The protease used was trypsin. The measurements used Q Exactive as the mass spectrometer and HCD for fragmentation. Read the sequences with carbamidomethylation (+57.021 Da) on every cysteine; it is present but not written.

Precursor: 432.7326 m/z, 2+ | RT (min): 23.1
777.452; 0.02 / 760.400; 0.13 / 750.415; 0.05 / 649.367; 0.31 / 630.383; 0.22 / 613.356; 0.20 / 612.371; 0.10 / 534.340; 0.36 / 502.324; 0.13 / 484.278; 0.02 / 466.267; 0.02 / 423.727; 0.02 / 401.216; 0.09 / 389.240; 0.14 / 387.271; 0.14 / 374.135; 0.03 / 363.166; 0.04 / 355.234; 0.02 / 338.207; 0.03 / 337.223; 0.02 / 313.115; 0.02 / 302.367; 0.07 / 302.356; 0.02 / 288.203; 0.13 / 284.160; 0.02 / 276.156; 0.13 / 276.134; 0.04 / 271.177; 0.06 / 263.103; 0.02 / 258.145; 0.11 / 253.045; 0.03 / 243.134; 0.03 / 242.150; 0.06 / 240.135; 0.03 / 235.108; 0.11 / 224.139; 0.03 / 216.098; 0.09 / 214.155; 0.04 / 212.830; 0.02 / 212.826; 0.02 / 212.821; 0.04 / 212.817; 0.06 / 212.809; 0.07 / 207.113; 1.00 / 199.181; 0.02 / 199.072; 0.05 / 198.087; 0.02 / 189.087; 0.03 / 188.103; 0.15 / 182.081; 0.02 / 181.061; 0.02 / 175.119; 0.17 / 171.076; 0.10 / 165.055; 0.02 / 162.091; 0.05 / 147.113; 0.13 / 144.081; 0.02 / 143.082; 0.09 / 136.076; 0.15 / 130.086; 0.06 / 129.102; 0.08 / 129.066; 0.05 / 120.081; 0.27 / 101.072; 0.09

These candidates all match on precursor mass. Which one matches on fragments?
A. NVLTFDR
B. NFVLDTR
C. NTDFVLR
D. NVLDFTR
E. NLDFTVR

Candidate C. The matched b and y ions number 2 for A, 2 for B, 7 for C, 2 for D and 2 for E.

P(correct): 99%
Interpreted peaks: 175.119: y1; 288.203: y2; 387.271: y3; 534.340: y4; 649.367: y5; 750.415: y6; 216.098: b2; 271.177: y2-17; 198.087: b2-18; 199.072: b2-17; 313.115: b3-18; 188.103: a2; 423.727: prec-18^2; 120.081: immonium F
Further peaks fit a co-eluting peptide: SFQIIEK, 2+, precursor 432.75. Ions: 147.113: y1; 235.108: b2; 276.156: y2; 363.166: b3; 389.240: y3; 502.324: y4; 630.383: y5; 777.452: y6